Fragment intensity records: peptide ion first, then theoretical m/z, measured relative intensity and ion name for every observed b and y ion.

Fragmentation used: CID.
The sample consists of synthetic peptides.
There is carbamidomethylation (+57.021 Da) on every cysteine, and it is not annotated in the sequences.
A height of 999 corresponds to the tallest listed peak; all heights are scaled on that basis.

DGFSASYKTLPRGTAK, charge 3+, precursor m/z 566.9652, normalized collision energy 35
315.190 20 y6++
320.124 40 b3
371.732 10 y7++
407.156 20 b4
422.256 20 y8++
478.193 20 b5
479.219 10 b9++
486.303 50 y9++
532.320 30 y5
535.761 50 b10++
611.351 290 y11++
629.373 80 y6
646.870 330 y12++
690.849 999 b13++
728.289 30 b7
741.373 10 b14++
742.457 30 y7
763.920 90 y14++
776.891 160 b15++
792.431 90 y15++
843.505 30 y8
957.431 20 b9

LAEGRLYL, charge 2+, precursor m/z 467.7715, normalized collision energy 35
185.128 350 b2
295.165 110 y2
314.171 70 b3
375.711 140 y6++
402.224 390 b7++
408.249 20 y3
411.229 70 y7++
527.294 50 b5
564.350 20 y4
621.372 300 y5
640.378 140 b6
750.414 999 y6
803.441 280 b7
821.452 160 y7

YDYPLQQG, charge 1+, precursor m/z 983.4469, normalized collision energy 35
332.156 40 y3
539.214 40 b4
542.293 949 y5
652.298 70 b5
705.357 410 y6
780.356 689 b6
908.415 999 b7

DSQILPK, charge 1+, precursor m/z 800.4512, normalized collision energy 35
244.166 160 y2
331.125 390 b3
357.250 230 y3
444.209 999 b4
470.334 80 y4
557.293 639 b5
598.392 30 y5
654.346 60 b6
685.424 450 y6

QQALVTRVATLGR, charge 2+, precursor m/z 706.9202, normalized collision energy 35
328.162 500 b3
345.224 250 y3
446.272 500 y4
517.309 999 y5
543.343 500 y10++
578.862 500 y11++
616.378 999 y6
619.864 250 b12++
642.891 500 y12++
797.463 500 b7
896.531 250 b8
967.568 500 b9
1068.616 749 b10
1238.722 999 b12

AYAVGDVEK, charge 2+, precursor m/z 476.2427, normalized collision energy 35
235.108 380 b2
306.145 260 b3
359.193 30 y7++
405.213 220 b4
440.724 30 y8++
462.235 20 b5
490.251 20 y4
547.272 450 y5
646.341 350 y6
717.378 999 y7
805.373 30 b8

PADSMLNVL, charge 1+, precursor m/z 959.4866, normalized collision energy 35
284.124 30 b3
371.156 20 b4
458.297 10 y4
502.197 50 b5
615.281 130 b6
729.324 180 b7
828.392 999 b8